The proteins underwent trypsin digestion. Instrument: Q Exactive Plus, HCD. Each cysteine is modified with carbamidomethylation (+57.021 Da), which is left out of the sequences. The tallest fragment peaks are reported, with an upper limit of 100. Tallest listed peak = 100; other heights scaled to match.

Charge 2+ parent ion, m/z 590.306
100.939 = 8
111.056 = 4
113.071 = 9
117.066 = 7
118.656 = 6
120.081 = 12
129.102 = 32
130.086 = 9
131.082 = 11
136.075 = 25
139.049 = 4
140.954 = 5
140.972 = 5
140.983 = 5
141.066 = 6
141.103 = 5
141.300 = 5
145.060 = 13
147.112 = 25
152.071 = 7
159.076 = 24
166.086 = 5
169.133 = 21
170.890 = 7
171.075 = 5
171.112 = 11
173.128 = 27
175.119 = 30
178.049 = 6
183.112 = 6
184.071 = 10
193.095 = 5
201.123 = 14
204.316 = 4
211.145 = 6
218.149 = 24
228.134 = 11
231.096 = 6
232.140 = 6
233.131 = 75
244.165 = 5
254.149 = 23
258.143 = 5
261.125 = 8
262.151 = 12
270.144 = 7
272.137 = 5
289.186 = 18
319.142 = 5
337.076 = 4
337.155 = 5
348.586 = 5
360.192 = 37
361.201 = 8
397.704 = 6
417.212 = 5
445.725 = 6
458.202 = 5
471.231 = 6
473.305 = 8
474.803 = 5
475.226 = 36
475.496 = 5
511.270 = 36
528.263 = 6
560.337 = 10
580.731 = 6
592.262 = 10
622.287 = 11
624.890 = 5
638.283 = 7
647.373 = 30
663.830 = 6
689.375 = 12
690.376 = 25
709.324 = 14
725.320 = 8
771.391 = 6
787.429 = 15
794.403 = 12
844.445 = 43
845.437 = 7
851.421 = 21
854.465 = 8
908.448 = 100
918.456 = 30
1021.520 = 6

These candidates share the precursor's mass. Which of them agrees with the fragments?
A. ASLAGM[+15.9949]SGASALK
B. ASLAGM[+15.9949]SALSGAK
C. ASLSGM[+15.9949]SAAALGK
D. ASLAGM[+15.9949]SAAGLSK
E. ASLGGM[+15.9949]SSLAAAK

Option E.

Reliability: 0.99
Interpreted peaks: y1 = 147.112, y2 = 218.149, y3 = 289.186, y5 = 473.305, y6 = 560.337, y7 = 647.373, y8 = 794.403, y8²⁺ = 397.704, y9 = 851.421, y10 = 908.448, y11 = 1021.520, y11²⁺ = 511.270, b2 = 159.076, y1-H2O = 129.102, y1-NH3 = 130.086, y2-NH3 = 201.123, y9-CH4SO = 787.429, y9-H2O²⁺ = 417.212, y10-CH4SO = 844.445, y10-H2O²⁺ = 445.725, b2-H2O = 141.066, b3-H2O = 254.149, a2 = 131.082, a3 = 244.165, internal-LGG = 228.134, internal-SLG = 258.143